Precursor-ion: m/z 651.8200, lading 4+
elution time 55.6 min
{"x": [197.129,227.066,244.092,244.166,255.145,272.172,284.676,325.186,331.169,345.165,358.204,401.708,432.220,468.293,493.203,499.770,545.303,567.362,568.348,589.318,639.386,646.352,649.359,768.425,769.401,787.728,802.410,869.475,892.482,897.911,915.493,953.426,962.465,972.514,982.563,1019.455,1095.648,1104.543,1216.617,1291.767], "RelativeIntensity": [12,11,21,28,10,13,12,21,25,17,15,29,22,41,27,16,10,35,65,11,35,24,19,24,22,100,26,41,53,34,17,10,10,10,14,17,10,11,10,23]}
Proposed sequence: DQGGFGDRNEYGSRVGGGIDVPVPR
Assignment confidence: low, 60%
Measured neutral mass: 2603.251 Da
Fragment assignments: 227.066 b2-NH3; 244.092 b2; 255.145 y2-NH3; 272.172 y2; 468.293 y4; 567.362 y5; 787.728 y23³⁺; 892.482 y9-NH3; 953.426 b19-NH3²⁺; 1019.455 b20²⁺

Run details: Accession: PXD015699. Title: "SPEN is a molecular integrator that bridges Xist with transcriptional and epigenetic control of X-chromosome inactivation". Sample: Mus musculus. Recorded for this sample: material: nuclear extract; extract: GFP-trap immunoprecipitate. Digestion protease: trypsin. Instrument used: Q Exactive HF-X. Fragmentation used: HCD.